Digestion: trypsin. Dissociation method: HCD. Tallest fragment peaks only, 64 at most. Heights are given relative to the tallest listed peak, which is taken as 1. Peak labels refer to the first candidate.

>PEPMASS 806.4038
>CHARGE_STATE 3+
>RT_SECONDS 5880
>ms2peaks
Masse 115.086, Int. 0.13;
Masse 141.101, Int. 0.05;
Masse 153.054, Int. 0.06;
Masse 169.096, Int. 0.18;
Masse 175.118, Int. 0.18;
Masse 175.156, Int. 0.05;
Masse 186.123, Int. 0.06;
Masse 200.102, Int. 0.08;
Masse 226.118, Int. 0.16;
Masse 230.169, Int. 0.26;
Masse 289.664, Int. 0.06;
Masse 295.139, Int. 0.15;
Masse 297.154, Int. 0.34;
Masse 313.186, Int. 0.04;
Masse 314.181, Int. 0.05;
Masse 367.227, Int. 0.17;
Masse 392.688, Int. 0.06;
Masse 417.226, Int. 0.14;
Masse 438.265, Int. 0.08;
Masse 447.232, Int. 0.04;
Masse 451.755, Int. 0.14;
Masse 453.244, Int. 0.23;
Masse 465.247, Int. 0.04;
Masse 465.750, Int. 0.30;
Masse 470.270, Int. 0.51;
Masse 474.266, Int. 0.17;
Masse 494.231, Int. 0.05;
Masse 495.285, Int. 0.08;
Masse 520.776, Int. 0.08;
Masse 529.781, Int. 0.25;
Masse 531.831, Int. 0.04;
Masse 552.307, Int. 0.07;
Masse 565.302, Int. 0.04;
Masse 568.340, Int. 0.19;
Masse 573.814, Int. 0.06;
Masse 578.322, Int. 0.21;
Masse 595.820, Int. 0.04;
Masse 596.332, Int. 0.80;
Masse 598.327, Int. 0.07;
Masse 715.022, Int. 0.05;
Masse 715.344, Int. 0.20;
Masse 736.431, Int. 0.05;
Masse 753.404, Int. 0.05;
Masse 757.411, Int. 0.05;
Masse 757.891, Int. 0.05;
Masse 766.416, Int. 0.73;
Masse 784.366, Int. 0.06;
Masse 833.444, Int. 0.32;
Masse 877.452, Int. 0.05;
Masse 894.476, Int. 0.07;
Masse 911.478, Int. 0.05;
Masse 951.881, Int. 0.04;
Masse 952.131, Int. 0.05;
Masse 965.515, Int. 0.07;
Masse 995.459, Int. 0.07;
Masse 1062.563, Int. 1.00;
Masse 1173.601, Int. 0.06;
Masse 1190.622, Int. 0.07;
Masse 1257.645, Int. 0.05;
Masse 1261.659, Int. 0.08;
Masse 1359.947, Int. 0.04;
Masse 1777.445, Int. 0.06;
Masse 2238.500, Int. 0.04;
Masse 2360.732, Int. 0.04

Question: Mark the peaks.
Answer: y1 +R 175.12; y4 +PPT 470.27; y5 +Q 598.33; y7 +PA 766.42; y8 +Q 894.48; y9 +A 965.52; y10 +P 1062.56; y11 +Q 1190.62; y11²⁺ 595.82; y12 +A 1261.66; b1 +[TMT6plex]-H 367.23; b2 +A 438.27; b3 +G 495.29; b4 +T 596.33; y4-NH3 453.24; y8-NH3 877.45; y11-NH3 1173.60; b4-H2O 578.32; b4-H2O²⁺ 289.66; b7-H3PO4 833.44; b7-H3PO4²⁺ 417.23; b8-H3PO4²⁺ 465.75; b9-H3PO4²⁺ 529.78; b10-H3PO4²⁺ 565.30; b11-H3PO4 1257.65; a4 568.34; int. PA-CO 141.10; int. PA 169.10; int. QA 200.10; int. PQ 226.12; int. PQA 297.15; intact tag 230.17

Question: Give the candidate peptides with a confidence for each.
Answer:
* [TMT6plex]-HAGTPAS[Phospho]PQAQPAQPAQPPTR, probability 90%
* [TMT6plex]-HAGT[Phospho]PASPQAQPAQPAQPPTR, probability 10%
These differ only in where the modification sits.